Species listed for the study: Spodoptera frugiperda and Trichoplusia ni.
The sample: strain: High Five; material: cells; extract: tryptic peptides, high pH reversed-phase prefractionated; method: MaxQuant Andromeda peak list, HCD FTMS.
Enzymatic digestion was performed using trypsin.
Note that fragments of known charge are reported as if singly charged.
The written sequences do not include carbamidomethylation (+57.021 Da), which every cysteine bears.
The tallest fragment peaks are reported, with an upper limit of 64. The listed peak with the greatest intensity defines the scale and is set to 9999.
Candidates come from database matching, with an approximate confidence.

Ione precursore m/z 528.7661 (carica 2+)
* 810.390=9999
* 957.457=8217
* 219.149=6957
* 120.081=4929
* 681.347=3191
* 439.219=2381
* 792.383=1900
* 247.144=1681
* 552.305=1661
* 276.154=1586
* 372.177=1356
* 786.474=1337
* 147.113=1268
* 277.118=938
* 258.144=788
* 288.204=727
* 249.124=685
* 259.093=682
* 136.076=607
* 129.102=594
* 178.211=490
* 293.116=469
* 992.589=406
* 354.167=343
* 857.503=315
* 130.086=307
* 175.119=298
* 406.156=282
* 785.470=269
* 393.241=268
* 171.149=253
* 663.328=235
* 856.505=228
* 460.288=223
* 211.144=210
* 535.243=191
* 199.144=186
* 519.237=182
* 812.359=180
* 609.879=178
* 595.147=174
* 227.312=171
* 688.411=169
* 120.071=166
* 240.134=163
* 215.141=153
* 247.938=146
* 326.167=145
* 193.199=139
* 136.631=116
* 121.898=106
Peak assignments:
ion	m/z
y6	810.390
y7	957.457
a2	219.149
imm(F)	120.081
y5	681.347
y3	439.219
y6-H2O	792.383
b2	247.144
y4	552.305
y2	276.154
internal-EEL	372.177
y1	147.113
internal-FE	277.118
y2-H2O	258.144
internal-FE-CO	249.124
internal-EE	259.093
imm(Y)	136.076
y1-H2O	129.102
internal-YE	293.116
internal-EEL-H2O	354.167
y1-NH3	130.086
internal-EELY	535.243
Peptide call: VFEELYEK 99%
Elemental formula: C50H73N9O16 | Theoretical neutral mass: 1055.5175 Da | Intensity explained: 87% | Bonds covered: 7 of 7 | From protein: Carboxylic ester hydrolase (LOC113497045, A0A7E5VVH3) | Protein positions: 519-526 | Neutral mass: 1055.518 Da | Order not fixed by the main ion series: none